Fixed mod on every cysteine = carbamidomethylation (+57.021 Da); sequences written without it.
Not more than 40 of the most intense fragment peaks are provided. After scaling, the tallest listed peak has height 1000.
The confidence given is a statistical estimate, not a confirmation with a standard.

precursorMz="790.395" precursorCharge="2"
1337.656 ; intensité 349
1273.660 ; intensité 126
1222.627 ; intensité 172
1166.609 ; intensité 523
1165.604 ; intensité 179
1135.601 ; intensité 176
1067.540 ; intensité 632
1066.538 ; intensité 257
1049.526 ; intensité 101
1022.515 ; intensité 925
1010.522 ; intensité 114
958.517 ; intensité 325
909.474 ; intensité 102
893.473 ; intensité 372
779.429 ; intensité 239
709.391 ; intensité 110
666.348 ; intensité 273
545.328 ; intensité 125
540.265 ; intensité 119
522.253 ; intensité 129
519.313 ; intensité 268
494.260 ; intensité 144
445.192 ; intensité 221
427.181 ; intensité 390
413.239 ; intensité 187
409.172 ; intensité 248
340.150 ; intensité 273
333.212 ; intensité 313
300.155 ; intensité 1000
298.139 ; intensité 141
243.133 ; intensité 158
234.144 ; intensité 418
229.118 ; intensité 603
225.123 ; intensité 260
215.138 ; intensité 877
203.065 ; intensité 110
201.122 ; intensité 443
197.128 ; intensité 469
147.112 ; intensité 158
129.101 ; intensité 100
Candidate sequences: {"EIDSIENLM[Oxidation]SVVSK": "99%"}
Theoretical neutral mass: 1578.7811 Da
Explained intensity: 63%
Bond coverage: 11 of 13
Precursor neutral mass: 1578.775 Da
Order taken from the database: E1-I2, S10-V11
Annotated peaks: 147.11 y1, 234.14 y2, 333.21 y3, 519.31 y5, 666.35 y6, 779.43 y7, 893.47 y8, 1022.52 y9, 1135.60 y10, 1222.63 y11, 1337.66 y12, 243.13 b2, 445.19 b4, 129.10 y1-H2O, 958.52 y9-CH4SO, 1273.66 y12-CH4SO, 225.12 b2-H2O, 340.15 b3-H2O, 427.18 b4-H2O, 540.27 b5-H2O, 215.14 a2, 201.12 SI internal, 203.07 DS internal, 229.12 ID internal

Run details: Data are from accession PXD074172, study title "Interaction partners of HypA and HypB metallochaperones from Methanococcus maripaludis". Sample source (organism): Methanococcus maripaludis. Sample details: material: Strep-Tactin affinity-purified protein complexes. Protein cleavage by trypsin. MS used: Orbitrap Fusion Lumos.